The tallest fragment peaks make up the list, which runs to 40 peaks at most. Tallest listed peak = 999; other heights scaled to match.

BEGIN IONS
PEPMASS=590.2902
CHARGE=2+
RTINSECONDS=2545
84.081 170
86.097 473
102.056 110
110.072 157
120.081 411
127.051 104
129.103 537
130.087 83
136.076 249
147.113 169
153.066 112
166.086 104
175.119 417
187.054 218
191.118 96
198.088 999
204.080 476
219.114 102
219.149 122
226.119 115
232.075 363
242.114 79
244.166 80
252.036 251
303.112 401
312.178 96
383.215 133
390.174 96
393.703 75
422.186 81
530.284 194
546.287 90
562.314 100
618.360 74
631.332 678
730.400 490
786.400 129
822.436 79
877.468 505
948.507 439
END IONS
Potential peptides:
  GC(+71.04)AFVTFAHR | leaning
Neutral mass: 1178.566 Da
Peaks accounted for:
110.072: immonium H
120.081: immonium F
175.119: y1
191.118: int AF-CO
204.080: a2
219.114: int AF
232.075: b2
303.112: b3
312.178: y2
383.215: y3
530.284: y4
631.332: y5
730.400: y6
877.468: y7
948.507: y8

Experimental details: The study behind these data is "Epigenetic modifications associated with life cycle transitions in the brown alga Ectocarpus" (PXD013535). The specimen is from Ectocarpus siliculosus. Recorded for this sample: strain: Ec32; material: histones from isolated nuclei; extract: acid-extracted histones, SDS-PAGE gel band, protease digest. The protease here was trypsin. Fragment spectra were generated by HCD and measured on Q Exactive HF-X.